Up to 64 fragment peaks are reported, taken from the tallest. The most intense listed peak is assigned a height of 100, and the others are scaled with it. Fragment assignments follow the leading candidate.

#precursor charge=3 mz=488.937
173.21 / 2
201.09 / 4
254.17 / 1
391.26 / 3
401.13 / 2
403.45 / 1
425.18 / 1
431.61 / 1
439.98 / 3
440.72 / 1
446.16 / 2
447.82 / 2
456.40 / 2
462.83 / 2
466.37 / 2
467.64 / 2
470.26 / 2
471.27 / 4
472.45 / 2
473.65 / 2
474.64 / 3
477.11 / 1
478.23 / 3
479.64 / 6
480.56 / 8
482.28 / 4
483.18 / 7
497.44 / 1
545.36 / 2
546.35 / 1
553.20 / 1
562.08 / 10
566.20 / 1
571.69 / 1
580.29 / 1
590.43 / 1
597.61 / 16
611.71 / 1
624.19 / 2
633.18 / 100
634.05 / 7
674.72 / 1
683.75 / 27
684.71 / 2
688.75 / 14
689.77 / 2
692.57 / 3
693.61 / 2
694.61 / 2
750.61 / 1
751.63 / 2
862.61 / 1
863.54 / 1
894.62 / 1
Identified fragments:
391.26  y(6)(2+)
447.82  y(7)(2+)
562.08  y(9)(2+)
597.61  y(10)(2+)
633.18  y(11)(2+)
683.75  y(12)(2+)
201.09  b(2)
173.21  a(2)
483.18  precursor-18(3+)
Candidate: VTAAEVLSHPWVR, firm
Modified residues: none
Chemical formula: C67H105N19O18
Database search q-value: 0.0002
Observed mass: 1463.789 Da
Residues whose order the peaks leave open: E5-V6, S8-R13

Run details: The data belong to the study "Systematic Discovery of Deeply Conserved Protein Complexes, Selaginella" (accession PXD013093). The sample was obtained from Selaginella moellendorffii. Recorded for this sample: run type: fraction series; material: green tissue; extract: native protein extract, size exclusion chromatography; fraction: SEC fraction 05. Digestion protease: trypsin. Measured on Orbitrap Fusion Lumos. Fragment masses are of low resolution, good to about 0.5 m/z.